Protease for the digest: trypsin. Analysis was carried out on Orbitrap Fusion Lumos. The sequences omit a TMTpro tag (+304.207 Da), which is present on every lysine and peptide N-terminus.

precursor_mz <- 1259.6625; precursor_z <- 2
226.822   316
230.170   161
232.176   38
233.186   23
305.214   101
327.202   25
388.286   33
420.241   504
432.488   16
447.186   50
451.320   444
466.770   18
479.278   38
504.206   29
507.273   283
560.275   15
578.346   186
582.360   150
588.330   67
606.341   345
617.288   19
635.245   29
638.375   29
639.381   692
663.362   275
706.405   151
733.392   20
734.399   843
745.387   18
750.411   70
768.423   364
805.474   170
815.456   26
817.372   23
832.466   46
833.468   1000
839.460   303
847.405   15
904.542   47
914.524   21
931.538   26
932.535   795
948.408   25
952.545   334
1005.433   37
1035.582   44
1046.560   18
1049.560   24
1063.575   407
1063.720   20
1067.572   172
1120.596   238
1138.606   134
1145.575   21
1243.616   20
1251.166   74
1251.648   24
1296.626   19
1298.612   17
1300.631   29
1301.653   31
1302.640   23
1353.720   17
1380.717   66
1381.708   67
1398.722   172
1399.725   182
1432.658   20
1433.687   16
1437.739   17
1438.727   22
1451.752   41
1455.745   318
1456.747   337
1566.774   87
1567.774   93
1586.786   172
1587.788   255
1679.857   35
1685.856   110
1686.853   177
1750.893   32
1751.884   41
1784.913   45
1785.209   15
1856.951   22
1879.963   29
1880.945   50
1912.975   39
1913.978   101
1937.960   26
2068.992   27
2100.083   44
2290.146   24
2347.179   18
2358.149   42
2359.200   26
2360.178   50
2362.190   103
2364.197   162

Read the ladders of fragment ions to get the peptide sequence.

With m/z 1259.6625 and charge 2+, the precursor has a neutral mass of 2517.310 Da.

In the y series, reading runs from the C-terminus and begins at water plus a proton (19.018):
y1 451.320: +432.302 = K(+304.21)
y2 582.360: +131.040 = M
y3 639.381: +57.021 = G
y4 768.423: +129.042 = E
y5 839.460: +71.037 = A
y6 952.545: +113.085 = L/I
y7 1067.572: +115.027 = D
y8 1138.606: +71.034 = A
y10 1398.722: +260.116 = a gap, perhaps L/I + M(+15.99), or P + Y
y11 1455.745: +57.023 = G
y12 1586.786: +131.041 = M
y13 1685.856: +99.070 = V
y14 1784.913: +99.057 = V
y(n) 1912.975: +128.062 = a gap, perhaps Q, or A + G
Going from the last y ion to the whole peptide (MH+): 605.34 = a gap (residues unknown)

The b-ion series, read from the N-terminus, with a start of 1.007 (one proton):
b1 420.241: +419.234 = D with the terminal +304.21
b2 507.273: +87.032 = S
b3 606.341: +99.068 = V
b4 663.362: +57.021 = G
b5 734.399: +71.037 = A
b6 833.468: +99.069 = V
b7 932.535: +99.067 = V
b8 1063.575: +131.040 = M
b9 1120.596: +57.021 = G
b11 1380.717: +260.121 = a gap, perhaps L/I + M(+15.99), or P + Y
b12 1451.752: +71.035 = A
b13 1566.774: +115.022 = D
b14 1679.857: +113.083 = L/I
b15 1750.893: +71.036 = A

Result: DSVGAVVMG(260.121 Da)ADLAEGMK, incomplete where a mass is shown. L is written for L/I.

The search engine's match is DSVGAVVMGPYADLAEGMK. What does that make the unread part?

260.121: PY, 260.116 by calculation
Its calculated mass is 2517.310 Da, and the precursor gives 2517.310.

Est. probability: 0.99
What each peak is: 833.468: b6, 734.399: b5, 932.535: b7, 639.381: y3, 420.241: b1, 451.320: y1, 1063.575: b8, 768.423: y4, 606.341: b3, 1456.747: y11 M+1, 952.545: y6, 1455.745: y11, 839.460: y5, 507.273: b2, 663.362: b4, 1587.788: y12 M+1, 1120.596: b9, 578.346: a3, 1399.725: y10 M+1, 1686.853: y13 M+1, 1398.722: y10, 1067.572: y7, 1586.786: y12, 805.474: a6, 706.405: a5, 582.360: y2, 1138.606: y8, 1685.856: y13, 305.214: tag ion, 1567.774: b13 M+1, 1566.774: b13, 750.411: y4-18, 588.330: b3-18, 1381.708: y10-17, 1380.717: b11, 447.186: internal PYAD, 904.542: a7, 1784.913: y14, 1035.582: a8, 1751.884: b15 M+1, 1451.752: b12, 1912.975: y16, 479.278: a2, 1679.857: b14, 1750.893: b15, 815.456: b6-18, 327.202: internal VGAV, 1049.560: y7-18, 1438.727: y11-17, 914.524: b7-18, 1437.739: y11-18